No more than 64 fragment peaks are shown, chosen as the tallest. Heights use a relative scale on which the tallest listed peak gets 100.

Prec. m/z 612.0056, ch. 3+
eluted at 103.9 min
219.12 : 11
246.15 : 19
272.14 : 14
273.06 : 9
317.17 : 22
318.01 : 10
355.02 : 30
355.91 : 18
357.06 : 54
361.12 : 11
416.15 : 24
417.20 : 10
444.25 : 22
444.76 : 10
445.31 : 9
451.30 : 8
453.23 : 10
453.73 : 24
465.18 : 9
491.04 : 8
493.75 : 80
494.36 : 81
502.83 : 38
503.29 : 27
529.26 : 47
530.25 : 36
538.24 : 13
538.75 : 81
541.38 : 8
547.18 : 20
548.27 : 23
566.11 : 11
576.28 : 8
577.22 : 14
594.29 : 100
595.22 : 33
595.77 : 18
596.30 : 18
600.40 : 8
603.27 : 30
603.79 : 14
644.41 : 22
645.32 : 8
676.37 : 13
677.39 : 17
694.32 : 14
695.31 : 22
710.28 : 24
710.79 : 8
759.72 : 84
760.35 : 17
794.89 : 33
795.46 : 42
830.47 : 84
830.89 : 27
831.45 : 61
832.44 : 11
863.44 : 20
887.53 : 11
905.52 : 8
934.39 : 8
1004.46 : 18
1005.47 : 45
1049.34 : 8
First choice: (+304.21)-EALADTVWDLVAAR
Assignment confidence: 0.90
Molecular formula: C76[13C]7H133N19[15N]2O25; Calculated mass: 1832.9957 Da; Explained intensity: 32%; Bonds covered: 7 of 13; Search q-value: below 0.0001; Protein's organism: Streptomyces formicae
Annotated peaks:
y(2)+: 246.15
y(3)+: 317.17
y(4)+: 416.15
y(8)++: 465.18
b(7)-H2O++: 493.75
b(7)++: 502.83
y(5)+: 529.26
b(8)++: 595.77
y(6)+: 644.41
y(6)+ 13C: 645.32
b(11)++: 759.72
b(12)++: 794.89
y(7)+ or b(13)++: 830.47
b(6)-H2O+: 887.53
b(6)+: 905.52
b(7)+: 1004.46

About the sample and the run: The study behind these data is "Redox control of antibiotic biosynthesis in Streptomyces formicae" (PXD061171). The sample comes from Streptomyces formicae. Recorded for this sample: material: whole-cell biomass; medium: SFM agar; time: 5 days growth. Cleaved with trypsin. Instrument: Orbitrap Eclipse, CID. Expect fragment mass errors of up to 0.5 m/z.